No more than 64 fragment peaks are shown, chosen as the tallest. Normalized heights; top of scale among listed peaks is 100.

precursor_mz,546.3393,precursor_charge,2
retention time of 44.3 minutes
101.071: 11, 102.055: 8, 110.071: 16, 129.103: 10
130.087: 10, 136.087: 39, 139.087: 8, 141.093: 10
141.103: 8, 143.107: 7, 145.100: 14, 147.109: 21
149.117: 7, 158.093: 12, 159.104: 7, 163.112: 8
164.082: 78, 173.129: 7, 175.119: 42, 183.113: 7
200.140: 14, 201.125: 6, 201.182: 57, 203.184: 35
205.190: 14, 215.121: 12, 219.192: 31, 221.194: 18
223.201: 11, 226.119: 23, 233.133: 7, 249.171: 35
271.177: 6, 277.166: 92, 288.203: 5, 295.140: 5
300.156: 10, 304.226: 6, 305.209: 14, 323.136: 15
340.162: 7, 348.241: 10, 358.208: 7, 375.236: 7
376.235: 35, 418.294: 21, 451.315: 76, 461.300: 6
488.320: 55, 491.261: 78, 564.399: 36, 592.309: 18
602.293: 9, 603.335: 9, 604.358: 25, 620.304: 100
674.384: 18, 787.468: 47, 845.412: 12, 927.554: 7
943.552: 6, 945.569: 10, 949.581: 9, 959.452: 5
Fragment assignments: y(1)-NH3 158.093 | y(1) 175.119 | y(2)-NH3 271.177 | y(2) 288.203 | y(3)-NH3 358.208 | y(3) 375.236 | b(1) 418.294 | y(4) 488.320 | b(3) 604.358 | y(6) 674.384
Rank 1: (itraq8)-LADLSLR
How sure: medium
Close rivals: (itraq8)-IADISLR [very low]
The I/L forms fit the peaks equally well.
Observed mass: 1090.664 Da

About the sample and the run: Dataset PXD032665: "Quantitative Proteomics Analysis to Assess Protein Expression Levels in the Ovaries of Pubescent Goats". Sample origin: Capra hircus. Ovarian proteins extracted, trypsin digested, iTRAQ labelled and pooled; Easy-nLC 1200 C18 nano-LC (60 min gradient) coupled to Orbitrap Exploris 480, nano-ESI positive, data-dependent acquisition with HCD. Sample conditions: strain: Anhui white goat; material: ovary; itraq mix: prepubertal and pubertal ovaries. Protease: trypsin.